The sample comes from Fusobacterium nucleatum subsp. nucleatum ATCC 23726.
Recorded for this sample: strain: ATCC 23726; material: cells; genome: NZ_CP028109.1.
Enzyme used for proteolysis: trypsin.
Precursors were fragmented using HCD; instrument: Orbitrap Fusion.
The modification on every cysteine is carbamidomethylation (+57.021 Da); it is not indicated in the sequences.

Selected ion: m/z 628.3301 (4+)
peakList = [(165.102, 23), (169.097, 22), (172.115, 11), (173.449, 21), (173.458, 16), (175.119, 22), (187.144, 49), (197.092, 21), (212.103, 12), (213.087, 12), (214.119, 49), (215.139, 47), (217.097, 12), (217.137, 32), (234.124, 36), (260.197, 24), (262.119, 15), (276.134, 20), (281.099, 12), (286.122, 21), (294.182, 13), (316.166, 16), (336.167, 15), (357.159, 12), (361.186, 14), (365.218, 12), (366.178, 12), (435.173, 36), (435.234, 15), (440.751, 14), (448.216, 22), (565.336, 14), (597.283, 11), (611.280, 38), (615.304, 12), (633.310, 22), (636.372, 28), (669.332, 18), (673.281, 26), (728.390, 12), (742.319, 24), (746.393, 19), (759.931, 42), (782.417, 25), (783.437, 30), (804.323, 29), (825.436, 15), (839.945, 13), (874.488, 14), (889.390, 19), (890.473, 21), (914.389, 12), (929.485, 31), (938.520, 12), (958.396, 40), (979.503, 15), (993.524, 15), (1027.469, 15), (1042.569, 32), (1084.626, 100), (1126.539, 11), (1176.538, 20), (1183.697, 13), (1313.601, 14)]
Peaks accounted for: 260.197 = y2 +IK; 633.310 = y5 +EDE; 746.393 = y6 +I; 874.488 = y7 +K; 1084.626 = y9 +PL; 1183.697 = y10 +V; 759.931 = y13^2 +PTH; 839.945 = y14^2 +C; 890.473 = y15^2 +T; 214.119 = b2 +VN; 361.186 = b3 +F; 615.304 = y5-18; 728.390 = y6-18; 197.092 = b2-17; 336.167 = internal-PTH; 435.234 = internal-PTHV
Interpretation: VNFQELTCPTHVPLKIEDEIK, 0.50; alternatively VNFQELTCPTHVPIKIEDEIK, 0.50
The sequence fits with Ile and with Leu.
Observed mass: 2509.291 Da